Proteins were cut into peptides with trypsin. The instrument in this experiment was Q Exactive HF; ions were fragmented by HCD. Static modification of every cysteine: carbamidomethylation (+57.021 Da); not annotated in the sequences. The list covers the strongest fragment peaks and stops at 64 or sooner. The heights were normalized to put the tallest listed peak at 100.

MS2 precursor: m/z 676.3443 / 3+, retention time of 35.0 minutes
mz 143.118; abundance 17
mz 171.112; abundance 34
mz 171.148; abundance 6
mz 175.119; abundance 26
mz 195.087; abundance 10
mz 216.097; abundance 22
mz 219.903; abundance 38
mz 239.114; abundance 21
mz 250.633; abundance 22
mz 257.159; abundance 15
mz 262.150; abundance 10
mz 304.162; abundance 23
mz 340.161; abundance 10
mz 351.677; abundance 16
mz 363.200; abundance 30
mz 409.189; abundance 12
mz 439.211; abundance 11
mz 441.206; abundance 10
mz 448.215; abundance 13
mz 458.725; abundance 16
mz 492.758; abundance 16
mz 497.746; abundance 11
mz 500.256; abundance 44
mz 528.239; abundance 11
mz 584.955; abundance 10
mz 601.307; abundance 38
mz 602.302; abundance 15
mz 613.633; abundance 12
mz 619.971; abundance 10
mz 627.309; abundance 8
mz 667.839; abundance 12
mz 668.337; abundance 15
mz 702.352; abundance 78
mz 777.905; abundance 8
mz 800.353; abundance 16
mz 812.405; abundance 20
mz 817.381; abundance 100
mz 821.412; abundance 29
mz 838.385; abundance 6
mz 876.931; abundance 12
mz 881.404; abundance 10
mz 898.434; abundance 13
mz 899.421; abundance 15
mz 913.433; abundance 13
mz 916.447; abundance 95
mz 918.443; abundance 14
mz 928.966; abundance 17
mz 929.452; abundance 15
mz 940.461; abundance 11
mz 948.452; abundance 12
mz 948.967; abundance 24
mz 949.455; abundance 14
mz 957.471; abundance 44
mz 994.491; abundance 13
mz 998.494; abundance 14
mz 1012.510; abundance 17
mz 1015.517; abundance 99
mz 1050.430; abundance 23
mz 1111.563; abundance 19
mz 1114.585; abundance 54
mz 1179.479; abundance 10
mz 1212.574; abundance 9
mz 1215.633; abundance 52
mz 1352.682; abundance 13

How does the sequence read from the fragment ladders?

From precursor m/z 676.3443 and charge 3+, the neutral mass comes to 2026.011 Da.

y ladder (C-terminus first), start = water + proton (19.018):
y1 175.119: +156.101 = R
y2 262.150: +87.031 = S
y3 363.200: +101.050 = T
y4 500.256: +137.056 = H
y5 601.307: +101.051 = T
y6 702.352: +101.045 = T
y7 817.381: +115.029 = D
y8 916.447: +99.066 = V
y9 1015.517: +99.070 = V
y10 1114.585: +99.068 = V
y11 1215.633: +101.048 = T
y12 1352.682: +137.049 = H
MH+ - last y ion: 674.34 = an unread stretch

b fragments, read from the N-terminus, starting with one proton (1.007):
b2 171.112: +170.105 = a gap consistent with A + V, or G + L/I
b? 913.433: +742.321 = an unread stretch
b? 1012.510: +99.077 = V
b? 1111.563: +99.053 = V

Across the two ladders, b 171.112 to the complement of y 1352.682: 504.23 = an unread stretch

Putting the steps together: (170.105 Da)(504.23 Da)HTVVVDTTHTSR. This is not a full sequence.

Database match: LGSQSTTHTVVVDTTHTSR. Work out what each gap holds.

- LG: calculated 170.106, observed 170.105
- SQSTT: calculated 504.218, observed 504.23
The peptide's calculated mass is 2026.008 Da.

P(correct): 0.99
Peaks accounted for:
175.119  y1
262.150  y2
363.200  y3
500.256  y4
250.633  y4++
601.307  y5
702.352  y6
351.677  y6++
817.381  y7
409.189  y7++
916.447  y8
458.725  y8++
1015.517  y9
1114.585  y10
1215.633  y11
1352.682  y12
777.905  y14++
821.412  y15++
928.966  y17++
957.471  y18++
171.112  b2
913.433  b9
1012.510  b10
1111.563  b11
800.353  y7-NH3
898.434  y8-H2O
899.421  y8-NH3
998.494  y9-NH3
667.839  y12-H2O++
668.337  y12-NH3++
876.931  y16-NH3++
948.452  y18-H2O++
948.967  y18-NH3++
448.215  b9-H2O++
994.491  b10-H2O
497.746  b10-H2O++
918.443  b18-NH3++
143.118  a2
216.097  int(SQ)
239.114  int(TH)
340.161  int(TTH)
441.206  int(TTHT)